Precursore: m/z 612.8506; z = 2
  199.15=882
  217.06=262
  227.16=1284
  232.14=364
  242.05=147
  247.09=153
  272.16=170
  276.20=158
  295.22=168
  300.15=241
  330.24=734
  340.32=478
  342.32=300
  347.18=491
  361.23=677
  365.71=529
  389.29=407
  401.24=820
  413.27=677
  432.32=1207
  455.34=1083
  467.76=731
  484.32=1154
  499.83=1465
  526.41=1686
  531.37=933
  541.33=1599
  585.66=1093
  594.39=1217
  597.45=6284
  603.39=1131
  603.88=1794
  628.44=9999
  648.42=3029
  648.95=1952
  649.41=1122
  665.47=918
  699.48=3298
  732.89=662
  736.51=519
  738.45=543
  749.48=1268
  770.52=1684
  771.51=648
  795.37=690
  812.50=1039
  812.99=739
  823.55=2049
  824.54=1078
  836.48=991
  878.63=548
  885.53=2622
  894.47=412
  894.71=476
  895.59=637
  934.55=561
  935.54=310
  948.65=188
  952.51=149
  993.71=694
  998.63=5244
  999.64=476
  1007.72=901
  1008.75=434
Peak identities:
232.14,y(2)
347.18,y(3)
531.37,y(5)
628.44,y(6)
699.48,y(7)
770.52,y(8)
885.53,y(9)
998.63,y(10)
499.83,y(10)²⁺
227.16,b(2)
340.32,b(3)
455.34,b(4)
526.41,b(5)
597.45,b(6)
878.63,b(9)
993.71,b(10)
330.24,y(3)-NH3
199.15,a(2)
603.88,parent-H2O²⁺
771.51,y(8) 13C
999.64,y(10) 13C
Suggested sequence: ILLDAAPAIDGR, 99%
PTMs: none
Molecular formula: C54H93N15O17
Theoretical neutral mass: 1223.6874 Da
Matched intensity: 56%
Bond coverage: 8 of 11
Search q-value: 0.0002
Residues the ladder does not order: A8-I9, G11-R12

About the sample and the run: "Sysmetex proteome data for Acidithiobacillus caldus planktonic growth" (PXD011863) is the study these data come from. This sample is of Acidithiobacillus caldus origin. Experimental condition: material: planktonic cells. Protease for the digest: trypsin. Note that the instrument was LTQ Orbitrap Elite. The fragment scans are low resolution (about ±0.5 m/z).